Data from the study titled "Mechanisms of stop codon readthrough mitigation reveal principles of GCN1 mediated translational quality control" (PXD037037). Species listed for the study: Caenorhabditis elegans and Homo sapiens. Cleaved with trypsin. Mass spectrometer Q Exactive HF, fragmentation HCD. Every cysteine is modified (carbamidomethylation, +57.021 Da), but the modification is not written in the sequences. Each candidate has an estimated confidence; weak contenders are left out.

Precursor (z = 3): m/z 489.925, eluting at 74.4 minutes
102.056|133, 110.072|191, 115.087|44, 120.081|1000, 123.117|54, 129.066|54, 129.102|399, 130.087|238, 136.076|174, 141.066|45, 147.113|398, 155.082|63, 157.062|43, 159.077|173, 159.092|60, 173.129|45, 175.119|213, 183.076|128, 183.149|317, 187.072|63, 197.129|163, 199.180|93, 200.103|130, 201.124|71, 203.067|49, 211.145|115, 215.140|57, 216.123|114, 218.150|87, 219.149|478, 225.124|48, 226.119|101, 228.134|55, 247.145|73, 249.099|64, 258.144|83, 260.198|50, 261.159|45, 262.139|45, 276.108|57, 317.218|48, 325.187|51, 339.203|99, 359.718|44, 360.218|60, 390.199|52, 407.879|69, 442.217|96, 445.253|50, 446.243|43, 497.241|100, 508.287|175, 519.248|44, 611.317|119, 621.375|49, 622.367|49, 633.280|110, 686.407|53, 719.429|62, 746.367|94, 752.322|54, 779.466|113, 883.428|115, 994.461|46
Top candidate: VFPLQHLNENEK
Match probability: 99%
Other possibilities: n/a
PTMs: none
Chemical formula: C66H102N18O20
Explained intensity: 58%
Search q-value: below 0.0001
Protein match: Short/branched chain specific acyl-CoA dehydrogenase, mitochondrial (acdh-2, H2KYU0)
Location: 30-41
Species: Caenorhabditis elegans
Annotation:
y1 147.113
y3 390.199
y5 633.280
y6 746.367
y7 883.428
y7^2+ 442.217
y10^2+ 611.317
y10^3+ 407.879
b2 247.145
y1-H2O 129.102
y1-NH3 130.087
y2-H2O 258.144
y8-NH3 994.461
y8-H2O^2+ 497.241
a2 219.149
internal-PL-CO 183.149
internal-PL 211.145
internal-LN 228.134
internal-PLQ 339.203
Imm-E 102.056
Imm-H 110.072
Imm-F 120.081